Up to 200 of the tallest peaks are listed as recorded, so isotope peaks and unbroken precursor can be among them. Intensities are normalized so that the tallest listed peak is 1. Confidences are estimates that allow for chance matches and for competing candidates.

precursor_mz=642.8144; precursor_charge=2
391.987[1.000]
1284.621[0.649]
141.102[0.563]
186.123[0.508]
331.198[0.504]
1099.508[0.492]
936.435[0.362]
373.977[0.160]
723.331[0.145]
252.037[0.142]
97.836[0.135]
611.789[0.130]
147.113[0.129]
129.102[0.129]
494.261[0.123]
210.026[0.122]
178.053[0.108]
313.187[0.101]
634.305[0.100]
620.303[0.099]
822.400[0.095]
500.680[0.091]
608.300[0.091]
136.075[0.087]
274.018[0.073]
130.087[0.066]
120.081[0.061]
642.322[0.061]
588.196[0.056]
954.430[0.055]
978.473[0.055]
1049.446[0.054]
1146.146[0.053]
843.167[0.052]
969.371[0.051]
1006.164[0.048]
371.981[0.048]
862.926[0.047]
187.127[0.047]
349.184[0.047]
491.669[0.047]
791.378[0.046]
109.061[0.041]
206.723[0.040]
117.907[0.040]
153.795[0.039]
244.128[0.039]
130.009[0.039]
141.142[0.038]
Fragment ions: 147.113 y1 | 331.198 y3 | 494.261 y4 | 608.300 y5 | 723.331 y6 | 822.400 y7 | 936.435 y8 | 1099.508 y9 | 186.123 b1 | 349.184 b2 | 791.378 b6 | 954.430 b7 | 129.102 y1-H2O | 130.087 y1-NH3 | 313.187 y3-H2O | 634.305 precursor-NH3 2+ | 1284.621 precursor | 136.075 immonium Y | 187.127 b1 M+1
Best match: [+57.0215]-KYNVDNYPSK
Reliability: 70%
Alternatives: K[+57.0215]YNVDNYPSK (confidence 20%)
The peaks do not settle the modification site.
Neutral mass: 1283.614 Da

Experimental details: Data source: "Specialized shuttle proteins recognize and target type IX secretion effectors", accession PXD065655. Derived from Flavobacterium johnsoniae. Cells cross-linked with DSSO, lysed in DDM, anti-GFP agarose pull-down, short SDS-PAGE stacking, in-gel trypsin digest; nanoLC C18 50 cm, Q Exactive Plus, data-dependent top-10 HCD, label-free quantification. Experimental condition: strain: CJ1827 (streptomycin-resistant derivative of ATCC 17061); material: cell lysate; medium: Casitone Yeast Extract (CYE); extract: anti-GFP co-immunoprecipitation after DSSO cross-linking. Proteins were subjected to digestion with trypsin. The mass spectrometer used for acquisition was Q Exactive Plus. Charge deconvolution was applied to those fragments whose charge was readable.